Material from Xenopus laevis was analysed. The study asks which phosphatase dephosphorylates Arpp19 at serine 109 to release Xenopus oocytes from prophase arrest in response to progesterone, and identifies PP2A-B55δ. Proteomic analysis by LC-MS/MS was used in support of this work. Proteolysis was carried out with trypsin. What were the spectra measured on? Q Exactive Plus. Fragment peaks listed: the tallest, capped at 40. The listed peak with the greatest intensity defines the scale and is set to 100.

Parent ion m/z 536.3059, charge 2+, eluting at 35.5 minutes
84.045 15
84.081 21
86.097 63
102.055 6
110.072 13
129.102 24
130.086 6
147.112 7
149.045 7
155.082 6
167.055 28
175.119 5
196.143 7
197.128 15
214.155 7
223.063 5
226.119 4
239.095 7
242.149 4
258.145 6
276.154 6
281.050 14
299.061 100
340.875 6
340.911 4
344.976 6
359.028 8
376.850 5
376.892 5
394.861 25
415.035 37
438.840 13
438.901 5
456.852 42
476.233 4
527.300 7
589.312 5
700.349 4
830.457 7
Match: QLLQLAEEK
Probability: 0.65
Alternative assignments: QLIQLAEEK, 0.35
Leucine and isoleucine cannot be told apart here.
Matched peaks, assuming the first:
84.045 15 E-H2O immonium
84.081 21 K-NH3 immonium
86.097 63 L/I immonium
102.055 6 E immonium
110.072 13 unknown
129.102 24 y1-H2O
130.086 6 y1-NH3
147.112 7 y1
149.045 7 unknown
155.082 6 unknown
167.055 28 unknown
175.119 5 unknown
196.143 7 unknown
197.128 15 unknown
214.155 7 a2
223.063 5 unknown
226.119 4 unknown
239.095 7 unknown
242.149 4 b2
258.145 6 y2-H2O
276.154 6 y2
281.050 14 unknown
299.061 100 unknown
340.875 6 unknown
340.911 4 unknown
344.976 6 unknown
359.028 8 unknown
376.850 5 unknown
376.892 5 unknown
394.861 25 unknown
415.035 37 unknown
438.840 13 unknown
438.901 5 unknown
456.852 42 unknown
476.233 4 y4
527.300 7 precursor-H2O 2+
589.312 5 y5
700.349 4 y6-NH3
830.457 7 y7